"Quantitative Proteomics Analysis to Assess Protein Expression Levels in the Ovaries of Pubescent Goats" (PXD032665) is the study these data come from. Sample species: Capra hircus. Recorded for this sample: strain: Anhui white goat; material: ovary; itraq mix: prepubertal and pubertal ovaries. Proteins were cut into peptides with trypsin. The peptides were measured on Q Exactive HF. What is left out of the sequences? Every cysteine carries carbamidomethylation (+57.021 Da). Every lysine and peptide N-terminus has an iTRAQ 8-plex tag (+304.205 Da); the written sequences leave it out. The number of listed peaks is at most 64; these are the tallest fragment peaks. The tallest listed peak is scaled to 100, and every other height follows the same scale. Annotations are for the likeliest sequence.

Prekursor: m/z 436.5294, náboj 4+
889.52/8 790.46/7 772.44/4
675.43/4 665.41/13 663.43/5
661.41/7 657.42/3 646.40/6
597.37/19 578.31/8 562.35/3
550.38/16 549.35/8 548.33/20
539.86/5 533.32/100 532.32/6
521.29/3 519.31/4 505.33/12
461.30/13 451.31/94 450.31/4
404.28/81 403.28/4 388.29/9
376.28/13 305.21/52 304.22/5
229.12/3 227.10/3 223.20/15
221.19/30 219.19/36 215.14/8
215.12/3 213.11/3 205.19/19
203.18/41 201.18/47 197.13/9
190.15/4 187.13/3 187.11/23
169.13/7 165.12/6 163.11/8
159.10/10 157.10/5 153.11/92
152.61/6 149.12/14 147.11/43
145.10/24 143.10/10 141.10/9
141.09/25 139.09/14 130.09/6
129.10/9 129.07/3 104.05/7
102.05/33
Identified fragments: 451.31 is y1 +K, 550.38 is y2 +V, 665.41 is y3 +D, 549.35 is y4²⁺ +K, 404.28 is b1 +V, 533.32 is b2 +E, 646.40 is b3 +I, 539.86 is b4²⁺ +K, 597.37 is b5²⁺ +D, 661.41 is y6-H2O²⁺, 376.28 is a1, 505.33 is a2, 657.42 is EIK-H2O internal, 675.43 is EIK internal, 790.46 is EIKD internal, 102.05 is immonium E, 305.21 is tag ion
Top hit: VEIKDVK
Match probability: 90%
Modified residues: only the fixed ones
Calculated mass: 1742.1070 Da
Precursor mass error: -10.6 ppm
Matched intensity: 42%
Observed mass: 1742.088 Da
Order not shown by the fragments: none